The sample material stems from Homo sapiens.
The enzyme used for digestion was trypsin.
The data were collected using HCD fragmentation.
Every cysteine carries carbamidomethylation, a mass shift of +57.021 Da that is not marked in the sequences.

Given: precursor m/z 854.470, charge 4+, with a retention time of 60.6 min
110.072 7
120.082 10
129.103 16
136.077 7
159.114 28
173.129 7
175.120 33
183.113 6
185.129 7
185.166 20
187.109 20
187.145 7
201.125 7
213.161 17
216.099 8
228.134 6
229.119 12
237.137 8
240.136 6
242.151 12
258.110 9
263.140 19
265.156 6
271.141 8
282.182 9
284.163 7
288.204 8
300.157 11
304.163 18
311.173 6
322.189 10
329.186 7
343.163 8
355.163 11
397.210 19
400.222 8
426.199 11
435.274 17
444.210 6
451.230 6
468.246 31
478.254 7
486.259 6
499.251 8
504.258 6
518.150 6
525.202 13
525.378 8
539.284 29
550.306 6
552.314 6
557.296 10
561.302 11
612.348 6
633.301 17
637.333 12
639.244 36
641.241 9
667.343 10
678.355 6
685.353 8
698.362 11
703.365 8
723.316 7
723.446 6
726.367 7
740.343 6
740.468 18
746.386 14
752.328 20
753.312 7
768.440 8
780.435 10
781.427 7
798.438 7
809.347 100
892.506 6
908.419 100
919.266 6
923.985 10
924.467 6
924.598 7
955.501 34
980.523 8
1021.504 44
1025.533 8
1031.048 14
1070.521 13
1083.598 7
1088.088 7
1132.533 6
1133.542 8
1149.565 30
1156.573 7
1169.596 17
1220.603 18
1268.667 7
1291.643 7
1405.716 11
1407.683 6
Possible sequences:
1) KIVLATNIAETSITINDIVHVVDSGLHKEER - 99%
Share of listed intensity explained: 19%
From protein: ATP-dependent RNA helicase DHX30 (DHX30, Q7L2E3)
Residues: 726-756
Measured neutral mass: 3413.851 Da
Ions assigned:
175.120 y1
304.163 y2
561.302 y4
698.362 y5
955.501 y8
478.254 y8++
1070.521 y9
1169.596 y10
1268.667 y11
1405.716 y12
703.365 y12++
923.985 y16++
980.523 y17++
1031.048 y18++
525.378 b5
740.468 b7
924.598 b9
723.446 b7-NH3
110.072 imm. H